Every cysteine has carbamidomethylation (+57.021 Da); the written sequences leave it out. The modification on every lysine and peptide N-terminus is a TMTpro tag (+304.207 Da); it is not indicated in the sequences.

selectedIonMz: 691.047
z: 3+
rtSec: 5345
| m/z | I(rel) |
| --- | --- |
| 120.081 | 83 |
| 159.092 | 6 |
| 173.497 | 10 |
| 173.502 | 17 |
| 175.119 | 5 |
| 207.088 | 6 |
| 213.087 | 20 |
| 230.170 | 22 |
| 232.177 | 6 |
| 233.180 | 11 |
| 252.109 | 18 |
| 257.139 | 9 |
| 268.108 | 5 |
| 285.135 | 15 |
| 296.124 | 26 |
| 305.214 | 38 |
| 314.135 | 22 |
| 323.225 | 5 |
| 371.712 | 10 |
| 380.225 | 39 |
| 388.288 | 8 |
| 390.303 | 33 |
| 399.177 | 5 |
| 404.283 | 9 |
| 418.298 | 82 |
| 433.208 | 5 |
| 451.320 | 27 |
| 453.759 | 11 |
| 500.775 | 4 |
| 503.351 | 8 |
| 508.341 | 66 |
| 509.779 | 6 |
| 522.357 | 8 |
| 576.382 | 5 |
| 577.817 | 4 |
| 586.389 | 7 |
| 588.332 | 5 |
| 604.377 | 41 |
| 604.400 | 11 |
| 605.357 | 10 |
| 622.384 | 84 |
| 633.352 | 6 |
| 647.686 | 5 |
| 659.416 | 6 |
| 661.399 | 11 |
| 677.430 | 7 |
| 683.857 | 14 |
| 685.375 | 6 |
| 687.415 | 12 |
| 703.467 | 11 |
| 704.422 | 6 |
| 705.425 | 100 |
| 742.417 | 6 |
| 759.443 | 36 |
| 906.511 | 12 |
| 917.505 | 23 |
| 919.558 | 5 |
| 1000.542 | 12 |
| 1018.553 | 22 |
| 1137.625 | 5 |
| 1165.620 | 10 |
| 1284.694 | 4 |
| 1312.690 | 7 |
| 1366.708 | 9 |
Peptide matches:
1. IWTPDTFFHNGK - 0.99
Observed mass: 2070.119 Da
Residues whose order the peaks leave open: P4-D5
Marked peaks: 120.081 [F immonium]; 159.092 [W immonium]; 213.087 [int. PD]; 252.109 [int. HN]; 257.139 [int. FH-CO]; 285.135 [int. FH]; 296.124 [int. TPD-H2O]; 305.214 [cleaved tag]; 314.135 [int. TPD]; 371.712 [y(4)-NH3++]; 380.225 [y(4)++]; 390.303 [a(1)]; 399.177 [int. FHN]; 418.298 [b(1)]; 451.320 [y(1)]; 453.759 [y(5)++]; 508.341 [y(2)]; 576.382 [a(2)]; 577.817 [y(7)++]; 604.377 [b(2)]; 605.357 [y(3)-NH3]; 622.384 [y(3)]; 677.430 [a(3)]; 683.857 [y(9)++]; 685.375 [precursor-NH3+++]; 687.415 [b(3)-H2O]; 705.425 [b(3)]; 742.417 [y(4)-NH3]; 759.443 [y(4)]; 906.511 [y(5)]; 917.505 [b(5)]; 1000.542 [b(6)-H2O]; 1018.553 [b(6)]; 1137.625 [a(7)]; 1165.620 [b(7)]; 1284.694 [a(8)]; 1312.690 [b(8)]; 1366.708 [y(9)]

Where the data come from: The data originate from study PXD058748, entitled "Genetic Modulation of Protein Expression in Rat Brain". Material from Rattus norvegicus was analysed. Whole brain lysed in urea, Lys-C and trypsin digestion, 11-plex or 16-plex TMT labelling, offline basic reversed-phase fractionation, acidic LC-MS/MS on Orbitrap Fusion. Protease: trypsin. Which instrument and fragmentation? Orbitrap Fusion and HCD.